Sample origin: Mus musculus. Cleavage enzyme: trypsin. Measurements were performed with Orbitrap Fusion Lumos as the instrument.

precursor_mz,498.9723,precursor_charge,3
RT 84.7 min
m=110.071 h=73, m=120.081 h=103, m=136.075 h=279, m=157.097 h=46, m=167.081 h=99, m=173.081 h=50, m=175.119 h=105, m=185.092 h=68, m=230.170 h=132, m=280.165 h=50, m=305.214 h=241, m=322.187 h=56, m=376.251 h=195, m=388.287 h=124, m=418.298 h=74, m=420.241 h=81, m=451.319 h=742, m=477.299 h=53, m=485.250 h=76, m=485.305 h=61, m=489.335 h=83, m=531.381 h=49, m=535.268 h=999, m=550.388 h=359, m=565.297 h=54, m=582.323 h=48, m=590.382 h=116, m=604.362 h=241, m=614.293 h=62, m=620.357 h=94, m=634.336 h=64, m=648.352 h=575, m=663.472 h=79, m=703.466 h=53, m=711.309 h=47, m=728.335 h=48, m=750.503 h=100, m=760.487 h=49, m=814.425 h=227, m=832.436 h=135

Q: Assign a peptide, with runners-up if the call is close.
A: (+304.21)-DDIPSLVK(+304.21)
Confidence in the match: almost certain, 99%

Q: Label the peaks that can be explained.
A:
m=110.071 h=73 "n/a", m=120.081 h=103 "n/a", m=136.075 h=279 "n/a", m=157.097 h=46 "PS-CO internal", m=167.081 h=99 "PS-H2O internal", m=173.081 h=50 "n/a", m=175.119 h=105 "n/a", m=185.092 h=68 "PS internal", m=230.170 h=132 "n/a", m=280.165 h=50 "n/a", m=305.214 h=241 "whole tag", m=322.187 h=56 "n/a", m=376.251 h=195 "n/a", m=388.287 h=124 "n/a", m=418.298 h=74 "n/a", m=420.241 h=81 "b(1)+", m=451.319 h=742 "y(1)+", m=477.299 h=53 "n/a", m=485.250 h=76 "n/a", m=485.305 h=61 "n/a", m=489.335 h=83 "n/a", m=531.381 h=49 "n/a", m=535.268 h=999 "b(2)+", m=550.388 h=359 "y(2)+", m=565.297 h=54 "n/a", m=582.323 h=48 "n/a", m=590.382 h=116 "n/a", m=604.362 h=241 "n/a", m=614.293 h=62 "n/a", m=620.357 h=94 "a(3)+", m=634.336 h=64 "n/a", m=648.352 h=575 "b(3)+", m=663.472 h=79 "y(3)+", m=703.466 h=53 "n/a", m=711.309 h=47 "n/a", m=728.335 h=48 "n/a", m=750.503 h=100 "y(4)+", m=760.487 h=49 "n/a", m=814.425 h=227 "b(5)-H2O+", m=832.436 h=135 "b(5)+"

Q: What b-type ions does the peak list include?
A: b1, b2, b3 and b5.

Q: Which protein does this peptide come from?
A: Hydroxyacid-oxoacid transhydrogenase, mitochondrial (Adhfe1, Q8R0N6), residues 426 to 433.